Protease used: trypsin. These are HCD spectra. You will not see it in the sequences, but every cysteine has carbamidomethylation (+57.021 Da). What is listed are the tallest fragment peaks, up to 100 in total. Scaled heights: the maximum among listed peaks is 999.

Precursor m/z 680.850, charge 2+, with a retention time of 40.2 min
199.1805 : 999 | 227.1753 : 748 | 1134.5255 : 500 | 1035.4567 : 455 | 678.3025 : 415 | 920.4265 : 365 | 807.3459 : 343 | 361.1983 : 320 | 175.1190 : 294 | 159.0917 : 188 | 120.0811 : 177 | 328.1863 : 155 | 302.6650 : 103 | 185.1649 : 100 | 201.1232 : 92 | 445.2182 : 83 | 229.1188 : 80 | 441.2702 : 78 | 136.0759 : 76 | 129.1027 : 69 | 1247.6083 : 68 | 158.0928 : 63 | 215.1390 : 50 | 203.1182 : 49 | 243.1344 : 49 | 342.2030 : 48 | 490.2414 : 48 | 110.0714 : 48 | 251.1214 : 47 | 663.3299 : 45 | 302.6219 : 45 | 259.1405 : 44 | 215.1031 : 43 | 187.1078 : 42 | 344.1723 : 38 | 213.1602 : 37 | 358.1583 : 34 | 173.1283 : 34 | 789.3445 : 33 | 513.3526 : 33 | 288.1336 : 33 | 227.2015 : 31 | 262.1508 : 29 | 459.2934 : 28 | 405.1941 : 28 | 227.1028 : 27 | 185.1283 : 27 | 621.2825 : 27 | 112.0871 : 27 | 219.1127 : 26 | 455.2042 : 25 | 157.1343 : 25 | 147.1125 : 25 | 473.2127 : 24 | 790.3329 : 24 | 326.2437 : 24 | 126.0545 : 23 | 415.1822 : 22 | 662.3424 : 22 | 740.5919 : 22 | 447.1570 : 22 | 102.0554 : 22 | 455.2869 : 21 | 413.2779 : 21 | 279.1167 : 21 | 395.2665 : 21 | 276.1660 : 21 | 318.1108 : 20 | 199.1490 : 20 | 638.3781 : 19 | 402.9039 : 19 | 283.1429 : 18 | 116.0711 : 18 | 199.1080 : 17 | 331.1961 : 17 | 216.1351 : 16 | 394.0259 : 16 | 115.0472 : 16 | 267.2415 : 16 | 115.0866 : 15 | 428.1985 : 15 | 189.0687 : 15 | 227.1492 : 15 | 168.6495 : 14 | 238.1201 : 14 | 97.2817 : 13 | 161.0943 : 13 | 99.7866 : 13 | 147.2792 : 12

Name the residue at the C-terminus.
R, arginine.

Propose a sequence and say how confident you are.
ILVDIEGMEWR (near certain)

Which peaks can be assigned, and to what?
mz,ion
102.0554,Imm-E
112.0871,Imm-R-NH3
158.0928,y1-NH3
159.0917,Imm-W
175.1190,y1
185.1649,internal-LV-CO
187.1078,internal-VD-CO
189.0687,internal-GM
199.1805,a2
201.1232,internal-DI-CO
213.1602,internal-LV
215.1031,internal-VD
215.1390,internal-IE-CO
227.1753,b2
229.1188,internal-DI
243.1344,internal-IE
318.1108,internal-EGM
326.2437,b3
328.1863,internal-LVD
344.1723,y2-NH3
358.1583,internal-DIE
361.1983,y2
413.2779,a4
415.1822,internal-DIEG
441.2702,b4
447.1570,internal-EGME
473.2127,y3-NH3
490.2414,y3
621.2825,y4
678.3025,y5
807.3459,y6
920.4265,y7
1035.4567,y8
1134.5255,y9
1247.6083,y10